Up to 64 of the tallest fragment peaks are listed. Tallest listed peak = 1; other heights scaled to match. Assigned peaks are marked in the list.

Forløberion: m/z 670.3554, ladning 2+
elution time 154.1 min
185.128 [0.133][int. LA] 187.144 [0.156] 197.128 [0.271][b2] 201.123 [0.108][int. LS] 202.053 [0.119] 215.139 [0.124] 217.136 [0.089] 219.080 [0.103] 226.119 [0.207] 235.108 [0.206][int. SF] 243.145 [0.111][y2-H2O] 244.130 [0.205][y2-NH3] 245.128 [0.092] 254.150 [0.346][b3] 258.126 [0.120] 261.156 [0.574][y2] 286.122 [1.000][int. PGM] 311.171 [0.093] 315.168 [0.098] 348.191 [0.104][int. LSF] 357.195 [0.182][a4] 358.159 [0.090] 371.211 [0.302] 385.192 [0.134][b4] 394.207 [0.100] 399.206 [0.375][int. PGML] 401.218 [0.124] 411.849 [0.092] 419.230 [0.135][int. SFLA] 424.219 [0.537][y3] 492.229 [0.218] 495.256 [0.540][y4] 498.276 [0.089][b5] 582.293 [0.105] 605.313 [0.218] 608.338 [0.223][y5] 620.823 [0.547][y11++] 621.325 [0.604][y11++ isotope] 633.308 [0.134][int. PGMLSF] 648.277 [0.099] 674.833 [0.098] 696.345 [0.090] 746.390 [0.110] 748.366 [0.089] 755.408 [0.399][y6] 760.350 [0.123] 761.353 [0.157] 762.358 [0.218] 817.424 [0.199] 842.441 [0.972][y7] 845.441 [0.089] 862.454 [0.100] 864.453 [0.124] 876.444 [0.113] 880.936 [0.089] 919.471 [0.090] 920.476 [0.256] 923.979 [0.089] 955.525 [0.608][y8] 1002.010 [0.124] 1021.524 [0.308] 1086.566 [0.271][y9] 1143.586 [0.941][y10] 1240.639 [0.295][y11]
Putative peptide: VPGMLSFLAYNK - firm, 99%
Modifications: none
Monoisotopic mass: 1338.7006 Da
Cleavages seen: 10 of 11
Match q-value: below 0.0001
Protein: Cytochrome d ubiquinol oxidase, subunit I (cydA, Q8KBG9)
Location: 287-298
Protein's organism: Chlorobaculum tepidum
Measured neutral mass: 1338.696 Da
Likely interfering peptide: AM(ox)LEDIAILTGGTVISEEK (3+), giving b2 219.08, y4 492.23, y5 605.31, b7 760.35, y8 862.45, y9 919.47

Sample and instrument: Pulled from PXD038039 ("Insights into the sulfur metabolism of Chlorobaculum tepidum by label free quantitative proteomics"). Organism: Chlorobaculum tepidum TLS. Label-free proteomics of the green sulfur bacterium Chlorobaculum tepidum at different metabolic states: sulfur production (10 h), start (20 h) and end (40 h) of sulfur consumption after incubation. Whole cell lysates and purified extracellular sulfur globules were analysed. Lysis in S-TRAP buffer, TCEP/IAA, S-TRAP digestion, C18 desalting; nanoLC (C18, 45 min gradient for globules, 180 min for cells) on Orbitrap Fusion Lumos, DDA, HCD. Experimental condition: material: whole cell lysate; time: 20 hours post incubation. The sample was digested using trypsin. The data were collected using HCD fragmentation.